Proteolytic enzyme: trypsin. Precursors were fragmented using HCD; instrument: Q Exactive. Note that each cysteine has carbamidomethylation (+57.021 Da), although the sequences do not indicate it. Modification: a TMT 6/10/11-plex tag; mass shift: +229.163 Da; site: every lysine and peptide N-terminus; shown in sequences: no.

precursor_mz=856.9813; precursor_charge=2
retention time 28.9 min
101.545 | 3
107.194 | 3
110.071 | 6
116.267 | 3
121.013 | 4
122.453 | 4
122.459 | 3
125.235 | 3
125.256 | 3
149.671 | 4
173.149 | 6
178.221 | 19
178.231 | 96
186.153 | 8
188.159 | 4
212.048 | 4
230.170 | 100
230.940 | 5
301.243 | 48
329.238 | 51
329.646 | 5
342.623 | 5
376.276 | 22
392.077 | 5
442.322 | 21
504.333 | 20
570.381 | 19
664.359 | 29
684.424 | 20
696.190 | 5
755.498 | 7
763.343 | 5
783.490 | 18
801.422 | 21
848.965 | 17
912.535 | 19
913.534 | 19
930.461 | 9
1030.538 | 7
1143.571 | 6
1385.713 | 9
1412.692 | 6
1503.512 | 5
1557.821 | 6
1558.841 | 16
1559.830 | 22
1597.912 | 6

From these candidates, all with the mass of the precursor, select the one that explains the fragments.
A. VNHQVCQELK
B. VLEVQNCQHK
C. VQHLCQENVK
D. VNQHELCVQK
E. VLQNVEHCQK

VLQNVEHCQK, candidate E. Matched b and y ion counts: 2 for A, 5 for B, 2 for C, 3 for D and 12 for E.

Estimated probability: 0.99
Assignments:
230.170  whole tag
329.238  b1
301.243  a1
664.359  y3
376.276  y1
801.422  y4
442.322  b2
684.424  b4
504.333  y2
913.534  b6 isotope
912.535  b6
570.381  b3
783.490  b5
930.461  y5
755.498  a5
110.071  immonium H
1143.571  y7